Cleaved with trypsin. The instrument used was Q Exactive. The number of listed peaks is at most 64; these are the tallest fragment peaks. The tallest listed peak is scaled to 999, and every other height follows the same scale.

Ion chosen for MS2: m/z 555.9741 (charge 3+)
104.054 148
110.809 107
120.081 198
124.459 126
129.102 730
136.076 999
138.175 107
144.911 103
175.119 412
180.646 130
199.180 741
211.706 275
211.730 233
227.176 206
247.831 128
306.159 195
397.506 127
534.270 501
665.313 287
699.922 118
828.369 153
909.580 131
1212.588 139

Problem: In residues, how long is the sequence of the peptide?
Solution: Length: 14 residues.

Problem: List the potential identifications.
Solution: LIVKPSLSYMDIMR [near certain, 99%]

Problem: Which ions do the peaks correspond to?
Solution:
* 136.076 = imm. Y
* 199.180 = a2
* 534.270 = y4
* 175.119 = y1
* 665.313 = y5
* 227.176 = b2
* 306.159 = y2
* 828.369 = y6
* 104.054 = imm. M
* 1212.588 = y10